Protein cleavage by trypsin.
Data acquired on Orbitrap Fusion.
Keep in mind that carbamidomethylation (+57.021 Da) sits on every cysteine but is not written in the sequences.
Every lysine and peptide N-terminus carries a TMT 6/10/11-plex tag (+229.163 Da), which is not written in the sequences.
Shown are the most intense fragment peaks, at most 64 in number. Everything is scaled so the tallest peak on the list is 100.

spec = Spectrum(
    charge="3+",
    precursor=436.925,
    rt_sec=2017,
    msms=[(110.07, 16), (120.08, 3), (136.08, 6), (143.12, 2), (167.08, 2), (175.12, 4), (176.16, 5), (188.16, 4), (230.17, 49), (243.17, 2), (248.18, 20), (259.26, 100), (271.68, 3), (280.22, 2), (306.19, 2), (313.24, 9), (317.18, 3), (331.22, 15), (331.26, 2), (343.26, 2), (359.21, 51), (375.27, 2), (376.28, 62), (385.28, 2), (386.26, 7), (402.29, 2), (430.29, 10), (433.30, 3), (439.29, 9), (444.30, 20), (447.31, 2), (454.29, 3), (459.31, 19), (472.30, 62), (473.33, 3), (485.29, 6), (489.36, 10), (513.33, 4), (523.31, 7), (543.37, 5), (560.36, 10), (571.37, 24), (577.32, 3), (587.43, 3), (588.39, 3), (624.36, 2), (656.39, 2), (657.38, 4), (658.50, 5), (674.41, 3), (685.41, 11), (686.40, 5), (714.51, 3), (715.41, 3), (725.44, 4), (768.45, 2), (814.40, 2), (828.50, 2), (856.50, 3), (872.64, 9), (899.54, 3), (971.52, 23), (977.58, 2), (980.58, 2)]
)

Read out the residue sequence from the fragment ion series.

Taking the precursor at m/z 436.925 with its charge of 3+, we get a neutral mass of 1307.753 Da.

y series | from C-terminus | start H2O + H+ (19.018):
y1 376.28: +357.26 = K(+229.16)
y2 523.31: +147.03 = M(+15.99)
y3 624.36: +101.05 = T
Last y ion to MH+: 684.40 = an unresolved gap

The b ladder begins at 1.007 (a proton) and is read from the N-terminus:
b1 359.21: +358.20 = E with the terminal +229.16
b2 472.30: +113.09 = L/I
b3 571.37: +99.07 = V
b4 685.41: +114.04 = N
What remains between the final b ion and the whole peptide (MH+, less water)? 605.34 = an unresolved gap

Record: peptide EIVNTM[+15.9949]K, matched; mass 1307.752 Da, calculated. Telling L from I takes more than these masses.

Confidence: 99%
Peak assignments:
- 376.28: y1
- 472.30: b2
- 359.21: b1
- 230.17: whole tag
- 571.37: b3
- 444.30: a2
- 459.31: y2-64
- 331.22: a1
- 685.41: b4
- 560.36: y3-64
- 523.31: y2
- 543.37: a3
- 454.29: b2-18
- 674.41: y4-64
- 768.45: b5-18
- 624.36: y3